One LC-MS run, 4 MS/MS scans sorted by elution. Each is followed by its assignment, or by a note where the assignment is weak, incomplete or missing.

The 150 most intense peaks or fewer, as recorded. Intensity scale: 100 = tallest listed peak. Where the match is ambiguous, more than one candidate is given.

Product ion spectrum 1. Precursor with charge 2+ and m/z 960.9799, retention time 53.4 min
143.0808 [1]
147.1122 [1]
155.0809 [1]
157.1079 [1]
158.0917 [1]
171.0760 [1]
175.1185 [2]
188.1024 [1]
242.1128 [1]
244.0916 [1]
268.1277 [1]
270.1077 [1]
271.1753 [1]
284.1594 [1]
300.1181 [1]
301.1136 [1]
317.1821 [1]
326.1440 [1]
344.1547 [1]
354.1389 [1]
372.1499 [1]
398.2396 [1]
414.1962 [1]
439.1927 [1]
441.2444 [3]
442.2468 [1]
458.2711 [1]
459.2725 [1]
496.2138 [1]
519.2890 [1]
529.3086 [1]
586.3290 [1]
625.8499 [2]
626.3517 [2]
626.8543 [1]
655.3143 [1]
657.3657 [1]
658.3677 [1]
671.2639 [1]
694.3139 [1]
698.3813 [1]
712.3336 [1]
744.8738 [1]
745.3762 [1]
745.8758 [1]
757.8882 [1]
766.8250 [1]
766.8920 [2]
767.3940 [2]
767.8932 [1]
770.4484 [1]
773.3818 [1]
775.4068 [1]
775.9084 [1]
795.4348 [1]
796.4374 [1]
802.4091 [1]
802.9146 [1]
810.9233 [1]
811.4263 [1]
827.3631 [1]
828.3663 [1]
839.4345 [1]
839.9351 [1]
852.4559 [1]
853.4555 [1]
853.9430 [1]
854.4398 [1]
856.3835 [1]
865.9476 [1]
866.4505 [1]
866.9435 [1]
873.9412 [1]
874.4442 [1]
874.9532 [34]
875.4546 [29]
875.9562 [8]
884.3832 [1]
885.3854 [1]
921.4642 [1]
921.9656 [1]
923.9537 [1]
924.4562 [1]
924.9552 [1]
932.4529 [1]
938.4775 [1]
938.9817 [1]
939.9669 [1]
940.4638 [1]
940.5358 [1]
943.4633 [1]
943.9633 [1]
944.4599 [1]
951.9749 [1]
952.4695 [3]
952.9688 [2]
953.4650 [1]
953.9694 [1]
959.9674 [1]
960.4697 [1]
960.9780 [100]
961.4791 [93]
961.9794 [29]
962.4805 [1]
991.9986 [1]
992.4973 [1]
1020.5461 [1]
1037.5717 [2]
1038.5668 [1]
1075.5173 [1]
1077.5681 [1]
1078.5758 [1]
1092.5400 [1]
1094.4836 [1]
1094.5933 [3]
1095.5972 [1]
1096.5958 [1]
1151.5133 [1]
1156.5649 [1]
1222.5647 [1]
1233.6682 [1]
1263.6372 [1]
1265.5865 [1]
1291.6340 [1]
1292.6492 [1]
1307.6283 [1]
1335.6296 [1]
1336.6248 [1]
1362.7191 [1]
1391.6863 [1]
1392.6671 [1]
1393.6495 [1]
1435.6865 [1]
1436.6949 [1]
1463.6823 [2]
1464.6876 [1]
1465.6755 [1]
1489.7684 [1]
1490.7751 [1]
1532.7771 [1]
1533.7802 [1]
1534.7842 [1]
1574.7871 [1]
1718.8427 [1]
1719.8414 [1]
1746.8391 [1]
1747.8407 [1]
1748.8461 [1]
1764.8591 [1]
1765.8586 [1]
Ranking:
* GDAGAP(ox)GERGPP(ox)GLAGAP(ox)GLR	65%
Ions assigned: 143.0808: int P(ox)G-CO, 155.0809: int GP, 157.1079: y1-H2O, 158.0917: y1-NH3, 171.0760: int P(ox)G, 175.1185: y1, 242.1128: int GAP(ox), 244.0916: b3, 268.1277: int GPP(ox), 271.1753: y2-NH3, 284.1594: int P(ox)GL, 300.1181: int P(ox)GE, 301.1136: b4, 344.1547: a5, 354.1389: b5-H2O, 372.1499: b5, 441.2444: y4-NH3, 442.2468: y4-NH3 isotope, 458.2711: y4, 459.2725: y4 isotope, 519.2890: y11²⁺, 529.3086: y5, 586.3290: y6, 625.8499: y13²⁺, 626.3517: y13²⁺ isotope, 626.8543: y13²⁺ 2nd isotope, 657.3657: y7, 658.3677: y7 isotope, 671.2639: b8, 766.8920: y16-NH3²⁺, 767.3940: y16-NH3²⁺ isotope, 767.8932: y16-NH3²⁺ 2nd isotope, 770.4484: y8, 775.4068: y16²⁺, 775.9084: y16²⁺ isotope, 802.4091: y17-NH3²⁺, 802.9146: y17-NH3²⁺ isotope, 810.9233: y17²⁺, 811.4263: y17²⁺ isotope, 827.3631: b9, 828.3663: b9 isotope, 839.4345: y18²⁺, 839.9351: y18²⁺ isotope, 856.3835: a10, 865.9476: y19-H2O²⁺, 866.4505: y19-H2O²⁺ isotope, 874.9532: y19²⁺, 875.4546: y19²⁺ isotope, 875.9562: y19²⁺ 2nd isotope, 884.3832: b10, 885.3854: b10 isotope, 923.9537: y20-NH3²⁺, 924.4562: y20-NH3²⁺ isotope, 924.9552: y20-NH3²⁺ 2nd isotope, 951.9749: parent-H2O²⁺, 952.4695: parent-NH3²⁺, 952.9688: parent-NH3²⁺ isotope, 953.4650: parent-NH3²⁺ 2nd isotope, 953.9694: parent-NH3²⁺ 3rd isotope, 960.9780: parent²⁺, 961.4791: parent²⁺ isotope, 961.9794: parent²⁺ 2nd isotope, 962.4805: parent²⁺ 3rd isotope, 1020.5461: y11-NH3, 1037.5717: y11, 1038.5668: y11 isotope, 1077.5681: y12-NH3, 1078.5758: y12-NH3 isotope, 1094.4836: b12, 1094.5933: y12, 1095.5972: y12 isotope, 1096.5958: y12 2nd isotope, 1151.5133: b13, 1233.6682: y13-NH3, 1307.6283: a15, 1335.6296: b15, 1336.6248: b15 isotope, 1362.7191: y14-NH3, 1435.6865: a17, 1436.6949: a17 isotope, 1463.6823: b17, 1464.6876: b17 isotope, 1532.7771: y16-NH3, 1533.7802: y16-NH3 isotope, 1534.7842: y16-NH3 2nd isotope, 1718.8427: a20, 1719.8414: a20 isotope, 1746.8391: b20, 1747.8407: b20 isotope, 1748.8461: b20 2nd isotope

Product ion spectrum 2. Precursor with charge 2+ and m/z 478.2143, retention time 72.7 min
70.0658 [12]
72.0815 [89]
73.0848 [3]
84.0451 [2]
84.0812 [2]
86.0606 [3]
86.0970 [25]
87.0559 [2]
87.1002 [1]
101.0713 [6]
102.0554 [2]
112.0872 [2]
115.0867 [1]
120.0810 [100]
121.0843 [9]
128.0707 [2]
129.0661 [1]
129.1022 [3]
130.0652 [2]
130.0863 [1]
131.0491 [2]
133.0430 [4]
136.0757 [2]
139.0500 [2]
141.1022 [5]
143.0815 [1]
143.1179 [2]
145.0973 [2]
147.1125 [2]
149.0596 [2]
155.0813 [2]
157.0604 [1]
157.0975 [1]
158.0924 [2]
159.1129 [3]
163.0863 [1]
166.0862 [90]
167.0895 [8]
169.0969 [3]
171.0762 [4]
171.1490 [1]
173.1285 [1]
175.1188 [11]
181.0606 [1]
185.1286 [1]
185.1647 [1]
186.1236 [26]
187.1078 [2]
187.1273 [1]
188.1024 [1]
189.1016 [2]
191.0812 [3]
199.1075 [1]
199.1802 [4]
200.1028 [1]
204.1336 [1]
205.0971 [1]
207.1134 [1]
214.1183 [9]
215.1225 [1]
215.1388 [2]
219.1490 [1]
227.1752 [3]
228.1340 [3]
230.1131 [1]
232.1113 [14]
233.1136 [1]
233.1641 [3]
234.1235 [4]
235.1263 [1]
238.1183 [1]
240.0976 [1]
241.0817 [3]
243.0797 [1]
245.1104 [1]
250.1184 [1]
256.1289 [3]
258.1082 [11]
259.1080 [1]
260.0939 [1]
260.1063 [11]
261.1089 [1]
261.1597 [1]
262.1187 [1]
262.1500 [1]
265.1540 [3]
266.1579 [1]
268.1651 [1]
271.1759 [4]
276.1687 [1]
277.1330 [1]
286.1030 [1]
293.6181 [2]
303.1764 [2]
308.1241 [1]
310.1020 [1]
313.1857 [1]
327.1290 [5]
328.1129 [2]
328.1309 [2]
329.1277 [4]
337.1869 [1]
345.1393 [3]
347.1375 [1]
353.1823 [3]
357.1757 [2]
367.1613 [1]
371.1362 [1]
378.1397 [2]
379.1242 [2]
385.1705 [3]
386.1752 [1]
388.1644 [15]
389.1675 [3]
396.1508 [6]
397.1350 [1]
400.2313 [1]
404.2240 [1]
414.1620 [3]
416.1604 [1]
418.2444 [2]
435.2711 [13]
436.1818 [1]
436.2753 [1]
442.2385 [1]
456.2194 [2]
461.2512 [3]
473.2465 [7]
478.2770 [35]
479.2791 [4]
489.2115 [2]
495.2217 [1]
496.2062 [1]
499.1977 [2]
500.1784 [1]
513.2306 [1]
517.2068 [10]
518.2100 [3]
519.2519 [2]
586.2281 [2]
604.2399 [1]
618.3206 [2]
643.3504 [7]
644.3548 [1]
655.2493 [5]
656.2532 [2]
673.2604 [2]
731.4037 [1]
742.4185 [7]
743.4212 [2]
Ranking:
* C(cam)VQESSVF	99%
Mass error: +2.5 ppm; Bonds covered: 6 of 7; Source protein: C-X-C motif chemokine 13 (CXCL13, O43927); Organism: Homo sapiens
Ions assigned: 72.0815: V immonium, 73.0848: V immonium isotope, 84.0451: E-H2O immonium, 101.0713: Q immonium, 102.0554: E immonium, 120.0810: F immonium, 121.0843: F immonium isotope, 133.0430: a1, 159.1129: int SV-CO, 166.0862: y1, 167.0895: y1 isotope, 169.0969: int SV-H2O, 187.1078: int SV, 228.1340: int VQ, 230.1131: int QE-CO, 232.1113: a2, 233.1136: a2 isotope, 240.0976: int QE-H2O, 258.1082: int QE, 260.1063: b2, 261.1089: b2 isotope, 265.1540: y2, 266.1579: y2 isotope, 327.1290: int QES-H2O, 328.1309: int QES-H2O isotope, 345.1393: int QES, 357.1757: int VQE, 371.1362: b3-NH3, 388.1644: b3, 389.1675: b3 isotope, 489.2115: a4, 499.1977: b4-H2O, 500.1784: b4-NH3, 517.2068: b4, 518.2100: b4 isotope, 586.2281: b5-H2O, 604.2399: b5, 673.2604: b6-H2O

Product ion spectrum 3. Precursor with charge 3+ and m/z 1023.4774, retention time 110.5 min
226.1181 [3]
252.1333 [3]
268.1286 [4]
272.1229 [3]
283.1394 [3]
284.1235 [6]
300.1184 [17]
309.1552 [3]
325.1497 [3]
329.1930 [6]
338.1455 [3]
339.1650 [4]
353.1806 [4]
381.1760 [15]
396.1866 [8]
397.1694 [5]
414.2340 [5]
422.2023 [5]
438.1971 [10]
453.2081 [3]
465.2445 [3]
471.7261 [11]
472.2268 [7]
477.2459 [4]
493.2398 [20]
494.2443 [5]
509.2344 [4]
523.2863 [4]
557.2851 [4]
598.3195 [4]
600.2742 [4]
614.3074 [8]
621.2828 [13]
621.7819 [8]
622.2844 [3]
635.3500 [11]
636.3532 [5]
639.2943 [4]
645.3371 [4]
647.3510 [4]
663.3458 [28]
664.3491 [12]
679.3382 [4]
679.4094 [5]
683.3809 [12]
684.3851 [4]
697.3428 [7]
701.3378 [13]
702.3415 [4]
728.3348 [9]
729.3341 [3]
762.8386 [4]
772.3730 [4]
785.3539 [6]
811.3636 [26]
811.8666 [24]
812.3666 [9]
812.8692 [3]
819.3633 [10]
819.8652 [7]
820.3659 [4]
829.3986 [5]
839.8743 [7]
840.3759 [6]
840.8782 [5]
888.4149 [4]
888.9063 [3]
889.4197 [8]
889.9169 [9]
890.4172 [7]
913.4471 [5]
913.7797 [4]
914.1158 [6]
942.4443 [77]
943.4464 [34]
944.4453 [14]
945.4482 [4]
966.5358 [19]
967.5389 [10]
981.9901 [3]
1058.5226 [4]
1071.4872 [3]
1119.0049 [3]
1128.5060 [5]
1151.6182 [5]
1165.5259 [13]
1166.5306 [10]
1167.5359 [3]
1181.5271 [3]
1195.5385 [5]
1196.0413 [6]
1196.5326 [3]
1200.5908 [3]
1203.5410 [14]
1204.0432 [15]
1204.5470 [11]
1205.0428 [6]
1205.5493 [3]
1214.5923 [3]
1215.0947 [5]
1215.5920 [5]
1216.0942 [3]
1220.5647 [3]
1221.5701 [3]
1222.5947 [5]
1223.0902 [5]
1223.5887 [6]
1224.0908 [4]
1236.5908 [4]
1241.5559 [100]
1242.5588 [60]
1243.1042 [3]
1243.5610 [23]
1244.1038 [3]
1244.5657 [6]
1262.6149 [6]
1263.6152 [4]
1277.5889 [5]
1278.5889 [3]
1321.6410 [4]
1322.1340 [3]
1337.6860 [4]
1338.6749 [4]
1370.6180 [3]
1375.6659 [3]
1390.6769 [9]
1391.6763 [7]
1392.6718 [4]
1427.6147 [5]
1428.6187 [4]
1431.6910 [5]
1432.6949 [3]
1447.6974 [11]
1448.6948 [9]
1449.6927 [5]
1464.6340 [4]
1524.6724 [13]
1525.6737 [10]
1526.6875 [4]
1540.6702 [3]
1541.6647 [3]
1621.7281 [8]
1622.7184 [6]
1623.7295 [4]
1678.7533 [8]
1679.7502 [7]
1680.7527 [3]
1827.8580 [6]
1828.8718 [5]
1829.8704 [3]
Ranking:
* GLPGPP(ox)GAP(ox)GPQGFQGPPGEP(ox)GEP(ox)GASGPMGPR	65%
Ions assigned: 226.1181: int PQ, 252.1333: int PGP, 268.1286: int GPP(ox), 283.1394: int GPQ, 284.1235: int PGE, 300.1184: int GEP(ox), 309.1552: int GPPG, 325.1497: int GPP(ox)G, 329.1930: y3, 339.1650: int PP(ox)GA, 381.1760: int PPGE, 396.1866: int P(ox)GPQ, 397.1694: int PGEP(ox), 422.2023: int PGPP(ox)G, 453.2081: int P(ox)GPQG, 471.7261: y10²⁺, 472.2268: y10²⁺ isotope, 493.2398: int PGPP(ox)GA, 494.2443: int PGPP(ox)GA isotope, 509.2344: int PP(ox)GAP(ox)G, 557.2851: y5, 600.2742: int P(ox)GPQGF, 614.3074: y6, 621.2828: y13²⁺, 621.7819: y13²⁺ isotope, 622.2844: y13²⁺ 2nd isotope, 635.3500: a8, 636.3532: a8 isotope, 645.3371: b8-H2O, 663.3458: b8, 664.3491: b8 isotope, 701.3378: y7, 702.3415: y7 isotope, 762.8386: y16²⁺, 772.3730: y8, 811.3636: y17²⁺, 811.8666: y17²⁺ isotope, 812.3666: y17²⁺ 2nd isotope, 812.8692: y17²⁺ 3rd isotope, 829.3986: y9, 839.8743: y18²⁺, 840.3759: y18²⁺ isotope, 840.8782: y18²⁺ 2nd isotope, 942.4443: y10, 943.4464: y10 isotope, 944.4453: y10 2nd isotope, 945.4482: y10 3rd isotope, 1058.5226: b12, 1071.4872: y11, 1128.5060: y12, 1203.5410: y25²⁺, 1204.0432: y25²⁺ isotope, 1204.5470: y25²⁺ 2nd isotope, 1205.0428: y25²⁺ 3rd isotope, 1241.5559: y13, 1242.5588: y13 isotope, 1243.5610: y13 2nd isotope, 1244.5657: y13 3rd isotope, 1262.6149: b14, 1263.6152: b14 isotope, 1390.6769: b15, 1391.6763: b15 isotope, 1392.6718: b15 2nd isotope, 1427.6147: y15, 1428.6187: y15 isotope, 1447.6974: b16, 1448.6948: b16 isotope, 1449.6927: b16 2nd isotope, 1524.6724: y16, 1525.6737: y16 isotope, 1526.6875: y16 2nd isotope, 1621.7281: y17, 1622.7184: y17 isotope, 1623.7295: y17 2nd isotope, 1678.7533: y18, 1679.7502: y18 isotope, 1680.7527: y18 2nd isotope, 1827.8580: b20, 1828.8718: b20 isotope, 1829.8704: b20 2nd isotope

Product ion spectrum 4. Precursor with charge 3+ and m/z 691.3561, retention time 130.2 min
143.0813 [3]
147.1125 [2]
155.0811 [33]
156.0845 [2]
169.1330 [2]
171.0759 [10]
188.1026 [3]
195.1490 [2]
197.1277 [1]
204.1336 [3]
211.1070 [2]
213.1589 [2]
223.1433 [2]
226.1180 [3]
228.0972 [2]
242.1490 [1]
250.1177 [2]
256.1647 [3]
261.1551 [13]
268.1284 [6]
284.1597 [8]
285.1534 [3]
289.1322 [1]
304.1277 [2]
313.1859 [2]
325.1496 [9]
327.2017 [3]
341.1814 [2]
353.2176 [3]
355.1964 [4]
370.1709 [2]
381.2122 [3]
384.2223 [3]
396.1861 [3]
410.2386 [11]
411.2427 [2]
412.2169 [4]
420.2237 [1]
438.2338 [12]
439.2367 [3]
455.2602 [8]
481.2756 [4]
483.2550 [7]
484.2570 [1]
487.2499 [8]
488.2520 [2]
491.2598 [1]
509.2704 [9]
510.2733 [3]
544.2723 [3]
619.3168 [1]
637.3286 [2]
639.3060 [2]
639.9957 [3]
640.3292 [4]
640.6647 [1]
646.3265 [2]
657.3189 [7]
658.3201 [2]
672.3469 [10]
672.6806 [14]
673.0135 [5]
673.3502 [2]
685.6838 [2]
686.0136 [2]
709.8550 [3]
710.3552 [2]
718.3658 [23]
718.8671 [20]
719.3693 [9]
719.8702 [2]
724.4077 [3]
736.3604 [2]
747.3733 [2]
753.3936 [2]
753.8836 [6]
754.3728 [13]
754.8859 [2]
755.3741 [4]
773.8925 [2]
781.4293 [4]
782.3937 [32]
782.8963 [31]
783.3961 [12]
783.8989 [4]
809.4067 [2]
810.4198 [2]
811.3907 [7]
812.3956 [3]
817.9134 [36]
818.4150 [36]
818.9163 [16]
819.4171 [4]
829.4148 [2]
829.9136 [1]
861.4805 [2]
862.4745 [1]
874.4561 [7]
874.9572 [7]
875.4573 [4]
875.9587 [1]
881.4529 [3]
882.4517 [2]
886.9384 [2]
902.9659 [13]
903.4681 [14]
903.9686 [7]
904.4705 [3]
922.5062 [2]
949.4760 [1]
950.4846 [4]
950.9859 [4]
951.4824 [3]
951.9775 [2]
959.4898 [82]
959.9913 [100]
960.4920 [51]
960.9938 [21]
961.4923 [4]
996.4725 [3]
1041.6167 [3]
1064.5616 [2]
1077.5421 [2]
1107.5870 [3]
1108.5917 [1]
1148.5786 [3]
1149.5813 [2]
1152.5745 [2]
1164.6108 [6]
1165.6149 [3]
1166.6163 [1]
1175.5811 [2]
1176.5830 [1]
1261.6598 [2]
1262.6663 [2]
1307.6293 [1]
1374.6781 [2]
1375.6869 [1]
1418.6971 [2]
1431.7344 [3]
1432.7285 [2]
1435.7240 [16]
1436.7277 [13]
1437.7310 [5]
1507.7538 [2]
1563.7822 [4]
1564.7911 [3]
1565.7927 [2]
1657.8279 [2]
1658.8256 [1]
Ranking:
* GPP(ox)GLAGAP(ox)GLRGGAGPP(ox)GPEGGK	75%
Ions assigned: 143.0813: int P(ox)G-CO, 147.1125: y1, 155.0811: b2, 156.0845: b2 isotope, 171.0759: int P(ox)G, 204.1336: y2, 211.1070: int PP(ox), 226.1180: int AGP, 242.1490: int GLA, 250.1177: b3-H2O, 261.1551: y3, 268.1284: b3, 284.1597: int P(ox)GL, 313.1859: int LAGA, 325.1496: b4, 355.1964: int P(ox)GLA, 381.2122: int PP(ox)GL, 410.2386: a5, 411.2427: a5 isotope, 412.2169: int P(ox)GLAG, 420.2237: b5-H2O, 438.2338: b5, 439.2367: b5 isotope, 481.2756: a6, 483.2550: int P(ox)GLAGA, 484.2570: int P(ox)GLAGA isotope, 487.2499: y5, 488.2520: y5 isotope, 491.2598: b6-H2O, 509.2704: b6, 510.2733: b6 isotope, 544.2723: y6, 619.3168: b8-H2O, 637.3286: b8, 639.3060: y7-H2O, 639.9957: y22³⁺, 640.3292: y22³⁺ isotope, 640.6647: y22³⁺ 2nd isotope, 657.3189: y7, 658.3201: y7 isotope, 672.3469: y23³⁺, 672.6806: y23³⁺ isotope, 673.0135: y23³⁺ 2nd isotope, 673.3502: y23³⁺ 3rd isotope, 685.6838: parent-NH3³⁺, 686.0136: parent-NH3³⁺ isotope, 709.8550: y16-NH3²⁺, 710.3552: y16-NH3²⁺ isotope, 718.3658: y16²⁺, 718.8671: y16²⁺ isotope, 719.3693: y16²⁺ 2nd isotope, 719.8702: y16²⁺ 3rd isotope, 736.3604: y8-H2O, 753.8836: y17²⁺, 754.3728: y8, 755.3741: y8 isotope, 782.3937: y18²⁺, 782.8963: y18²⁺ isotope, 783.3961: y18²⁺ 2nd isotope, 783.8989: y18²⁺ 3rd isotope, 809.4067: y19-NH3²⁺, 811.3907: y9, 812.3956: y9 isotope, 817.9134: y19²⁺, 818.4150: y19²⁺ isotope, 818.9163: y19²⁺ 2nd isotope, 819.4171: y19²⁺ 3rd isotope, 874.4561: y20²⁺, 874.9572: y20²⁺ isotope, 875.4573: y20²⁺ 2nd isotope, 875.9587: y20²⁺ 3rd isotope, 902.9659: y21²⁺, 903.4681: y21²⁺ isotope, 903.9686: y21²⁺ 2nd isotope, 904.4705: y21²⁺ 3rd isotope, 950.4846: y22-H2O²⁺, 950.9859: y22-H2O²⁺ isotope, 951.4824: y22-H2O²⁺ 2nd isotope, 951.9775: y22-H2O²⁺ 3rd isotope, 959.4898: y22²⁺, 959.9913: y22²⁺ isotope, 960.4920: y22²⁺ 2nd isotope, 960.9938: y22²⁺ 3rd isotope, 996.4725: y12, 1152.5745: y13, 1261.6598: b15, 1262.6663: b15 isotope, 1418.6971: y16-NH3, 1435.7240: y16, 1436.7277: y16 isotope, 1437.7310: y16 2nd isotope, 1563.7822: y18, 1564.7911: y18 isotope, 1565.7927: y18 2nd isotope

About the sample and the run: The sample was obtained from Homo sapiens. The study characterizes the extracellular matrix proteome of human gastric mucosa to find ECM remodeling linked to gastric cancer. Tissue from nine gastric adenocarcinoma patients (tumor, normal mucosa about 1 cm away and normal mucosa about 5 cm away) was decellularized and analysed by label-free quantitative proteomics. Tissue fragments decellularized (hypotonic buffer, 0.1% SDS, DNase); ECM homogenized in urea, reduced with DTT, alkylated with iodoacetamide, digested with PNGaseF and trypsin/Lys-C; label-free nanoLC-MS/MS on Ultimate 3000 with Q Exactive. Recorded for this sample: material: normal distant gastric mucosa ECM (decellularized); clinical group: gastric adenocarcinoma patient. The peptides result from digestion with trypsin. Instrument used: Q Exactive. Fragmentation used: HCD.